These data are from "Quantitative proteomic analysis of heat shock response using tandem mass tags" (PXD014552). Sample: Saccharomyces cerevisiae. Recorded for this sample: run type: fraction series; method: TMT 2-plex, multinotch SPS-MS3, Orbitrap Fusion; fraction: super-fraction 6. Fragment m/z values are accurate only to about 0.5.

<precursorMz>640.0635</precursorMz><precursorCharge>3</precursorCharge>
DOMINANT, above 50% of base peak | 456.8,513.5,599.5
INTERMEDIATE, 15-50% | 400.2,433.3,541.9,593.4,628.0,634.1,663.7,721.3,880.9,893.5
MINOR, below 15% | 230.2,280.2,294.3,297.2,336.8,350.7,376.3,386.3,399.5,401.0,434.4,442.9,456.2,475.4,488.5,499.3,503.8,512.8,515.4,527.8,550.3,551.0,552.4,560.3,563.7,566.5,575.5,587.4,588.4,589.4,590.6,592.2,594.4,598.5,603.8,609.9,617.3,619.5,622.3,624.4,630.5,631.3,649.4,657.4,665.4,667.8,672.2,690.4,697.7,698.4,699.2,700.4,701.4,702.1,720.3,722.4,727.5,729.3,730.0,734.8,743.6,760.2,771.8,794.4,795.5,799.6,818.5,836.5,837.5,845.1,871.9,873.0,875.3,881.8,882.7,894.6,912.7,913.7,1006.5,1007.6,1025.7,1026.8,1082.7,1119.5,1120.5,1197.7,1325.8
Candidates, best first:
#1 [TMT6plex]-K[TMT6plex]IVILGDGAC[Carbamidomethyl]GK[TMT6plex] | possible
#2 [TMT6plex]-K[TMT6plex]LVIIGDGAC[Carbamidomethyl]GK[TMT6plex] | possible
Peak assignments for the first candidate:
599.5 → b7 2+
456.8 → b4 2+
513.5 → b5 2+
663.7 → b9 2+
721.3 → y5
400.2 → b3 2+
628.0 → b8 2+
593.4 → y3
893.5 → y7
433.3 → y2
541.9 → b6 2+
634.1 → prec-H2O 3+
743.6 → b10 2+
350.7 → b2 2+
1006.5 → y8
836.5 → y6
722.4 → y5 isotope
912.7 → b4
376.3 → y1
587.4 → b1
1119.5 → y9
799.6 → b3
594.4 → y3 isotope
297.2 → y3 2+
1025.7 → b5
609.9 → y10 2+
503.8 → y8 2+
1120.5 → y9 isotope
434.4 → y2 isotope
1007.6 → y8 isotope
837.5 → y6 isotope
588.4 → b1 isotope
1026.8 → b5 isotope
913.7 → b4 isotope